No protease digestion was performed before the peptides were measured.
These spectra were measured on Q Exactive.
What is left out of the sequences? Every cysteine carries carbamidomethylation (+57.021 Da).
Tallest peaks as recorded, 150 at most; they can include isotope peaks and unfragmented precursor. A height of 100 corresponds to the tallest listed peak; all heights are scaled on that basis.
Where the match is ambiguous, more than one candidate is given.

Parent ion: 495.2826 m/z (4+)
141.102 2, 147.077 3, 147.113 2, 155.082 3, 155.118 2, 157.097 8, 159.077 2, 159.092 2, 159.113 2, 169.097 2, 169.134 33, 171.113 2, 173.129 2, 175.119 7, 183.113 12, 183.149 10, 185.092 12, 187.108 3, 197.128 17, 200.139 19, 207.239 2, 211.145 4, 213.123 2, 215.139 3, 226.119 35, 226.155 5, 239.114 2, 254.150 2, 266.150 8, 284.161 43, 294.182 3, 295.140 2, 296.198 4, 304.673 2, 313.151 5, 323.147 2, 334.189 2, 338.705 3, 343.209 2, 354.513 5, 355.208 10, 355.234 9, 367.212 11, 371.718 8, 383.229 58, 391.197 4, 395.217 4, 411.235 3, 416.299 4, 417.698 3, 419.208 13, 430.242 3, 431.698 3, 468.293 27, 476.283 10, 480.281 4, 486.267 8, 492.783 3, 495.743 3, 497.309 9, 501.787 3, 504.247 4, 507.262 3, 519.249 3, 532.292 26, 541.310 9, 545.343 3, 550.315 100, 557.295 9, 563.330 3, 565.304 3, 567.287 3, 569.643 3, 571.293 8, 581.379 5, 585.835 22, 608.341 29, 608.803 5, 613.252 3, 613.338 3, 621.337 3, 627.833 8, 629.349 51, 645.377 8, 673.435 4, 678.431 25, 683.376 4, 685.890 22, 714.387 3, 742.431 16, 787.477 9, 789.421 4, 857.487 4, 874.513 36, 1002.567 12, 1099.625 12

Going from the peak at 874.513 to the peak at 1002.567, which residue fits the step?
Observed difference: 128.054. Matching residue: glutamine (Q). Residue mass: 128.059.

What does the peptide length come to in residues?
Length: 18 residues.

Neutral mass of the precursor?
It is 1977.101 Da, since (m/z − 1.00728) × 4 gives that value.

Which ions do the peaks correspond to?
147.11 is y(1) | 416.30 is y(3) | 545.34 is y(4) | 673.44 is y(5) | 787.48 is y(6) | 874.51 is y(7) | 1002.57 is y(8) | 501.79 is y(8)++ | 1099.63 is y(9) | 550.32 is y(9)++ | 367.21 is y(9)+++ | 585.84 is y(10)++ | 629.35 is y(11)++ | 685.89 is y(12)++ | 185.09 is b(2) | 284.16 is b(3) | 383.23 is b(4) | 480.28 is b(5) | 608.34 is b(6) | 200.14 is y(3)-NH3++ | 857.49 is y(7)-NH3 | 492.78 is y(8)-H2O++ | 541.31 is y(9)-H2O++ | 266.15 is b(3)-H2O | 157.10 is a(2) | 355.23 is a(4) | 141.10 is int(AP-CO) | 159.08 is int(SA) | 169.10 is int(AP) | 169.13 is int(PV-CO) | 197.13 is int(PV) | 226.12 is int(PQ) | 295.14 is int(PQS-H2O) | 296.20 is int(PVV) | 313.15 is int(PQS)

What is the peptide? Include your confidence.
SPVVPQISAPQSNKERLK
Probability: 98%

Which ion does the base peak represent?
m/z 550.315, ion y(9)++, the last 9 residues (PQSNKERLK), charge 2+.

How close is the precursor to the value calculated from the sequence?
Expected m/z 495.2825; deviation +0.3 ppm.

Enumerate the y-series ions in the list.
y1, y3, y4, y5, y6, y7, y8, y9, y10, y11 and y12.

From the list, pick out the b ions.
b2, b3, b4, b5 and b6.